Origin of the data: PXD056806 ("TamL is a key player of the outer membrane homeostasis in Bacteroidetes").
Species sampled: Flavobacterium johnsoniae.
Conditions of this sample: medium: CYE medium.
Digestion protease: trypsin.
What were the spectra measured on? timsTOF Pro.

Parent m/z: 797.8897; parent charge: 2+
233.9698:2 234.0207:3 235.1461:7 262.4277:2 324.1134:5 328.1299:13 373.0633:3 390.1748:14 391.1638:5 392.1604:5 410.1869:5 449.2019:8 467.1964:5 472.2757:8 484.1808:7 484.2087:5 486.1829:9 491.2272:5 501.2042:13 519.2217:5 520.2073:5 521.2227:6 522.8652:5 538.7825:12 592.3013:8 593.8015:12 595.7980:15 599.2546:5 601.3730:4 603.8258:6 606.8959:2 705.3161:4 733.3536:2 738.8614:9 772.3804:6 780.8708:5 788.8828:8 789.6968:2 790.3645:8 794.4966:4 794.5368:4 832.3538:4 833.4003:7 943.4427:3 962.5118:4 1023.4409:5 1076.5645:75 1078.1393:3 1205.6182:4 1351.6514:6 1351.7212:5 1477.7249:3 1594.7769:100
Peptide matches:
  ENFQPSEYLDKPK | 0.90
Mods: none
Elemental formula: C72H107N17O24
Matched intensity: 53%
Bond coverage: 3 of 12
Protein match: Luciferase-like monooxygenase (SAMN05444388_1133, A0A1M5U4S3)
Position in protein: 206-218
Precursor neutral mass: 1593.765 Da
Labelled peaks:
391.1638  b3
491.2272  a4
501.2042  b4-H2O
519.2217  b4
521.2227  internal EYLD
538.7825  y9++
593.8015  y10-H2O++
599.2546  b5-NH3
705.3161  internal PSEYLD
788.8828  parent-H2O++
832.3538  b7
1076.5645  y9
1594.7769  parent